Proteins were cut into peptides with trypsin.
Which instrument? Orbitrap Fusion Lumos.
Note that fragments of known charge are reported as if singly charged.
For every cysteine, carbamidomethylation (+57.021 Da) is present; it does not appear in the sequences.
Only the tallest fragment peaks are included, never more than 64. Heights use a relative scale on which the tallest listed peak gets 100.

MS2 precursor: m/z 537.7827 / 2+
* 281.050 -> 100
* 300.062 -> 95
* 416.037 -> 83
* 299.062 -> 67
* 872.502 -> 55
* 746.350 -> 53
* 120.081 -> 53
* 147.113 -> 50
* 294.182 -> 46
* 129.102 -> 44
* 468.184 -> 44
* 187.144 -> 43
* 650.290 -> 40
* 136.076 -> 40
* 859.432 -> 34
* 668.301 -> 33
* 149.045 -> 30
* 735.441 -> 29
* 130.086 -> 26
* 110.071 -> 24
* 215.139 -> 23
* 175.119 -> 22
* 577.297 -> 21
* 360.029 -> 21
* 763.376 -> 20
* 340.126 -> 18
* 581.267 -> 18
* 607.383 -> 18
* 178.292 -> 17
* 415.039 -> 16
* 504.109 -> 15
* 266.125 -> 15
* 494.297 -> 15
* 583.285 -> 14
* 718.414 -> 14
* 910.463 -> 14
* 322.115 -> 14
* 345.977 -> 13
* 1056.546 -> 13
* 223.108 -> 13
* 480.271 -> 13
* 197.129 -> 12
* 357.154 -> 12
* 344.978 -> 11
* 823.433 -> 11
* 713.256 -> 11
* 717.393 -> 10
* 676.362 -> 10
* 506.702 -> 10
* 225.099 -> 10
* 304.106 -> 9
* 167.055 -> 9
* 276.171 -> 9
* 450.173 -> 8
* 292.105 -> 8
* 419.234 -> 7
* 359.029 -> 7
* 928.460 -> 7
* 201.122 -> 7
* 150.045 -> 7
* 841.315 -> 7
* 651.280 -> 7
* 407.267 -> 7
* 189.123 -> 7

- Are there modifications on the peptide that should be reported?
  Modifications to report: none.

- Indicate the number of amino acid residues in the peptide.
  9 amino acid residues.

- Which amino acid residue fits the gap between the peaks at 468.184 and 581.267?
  Peak-to-peak difference 113.083; matches leucine or isoleucine (L/I), residue mass 113.084.

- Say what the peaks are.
  147.113 [y1 +K], 294.182 [y2 +F], 407.267 [y3 +I], 494.297 [y4 +S], 607.383 [y5 +I], 735.441 [y6 +Q], 872.502 [y7 +H], 480.271 [y8++ +S], 340.126 [b3 +DSH], 468.184 [b4 +Q], 581.267 [b5 +I], 668.301 [b6 +S], 928.460 [b8 +IF], 129.102 [y1-H2O], 130.086 [y1-NH3], 276.171 [y2-H2O], 718.414 [y6-NH3], 322.115 [b3-H2O], 450.173 [b4-H2O], 650.290 [b6-H2O], 651.280 [b6-NH3], 763.376 [b7-H2O], 110.071 [immonium H], 120.081 [immonium F]

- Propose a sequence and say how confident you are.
  DSHQISIFK - 0.99

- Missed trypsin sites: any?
  There are none.

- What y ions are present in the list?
  y1, y2, y3, y4, y5, y6, y7 and y8.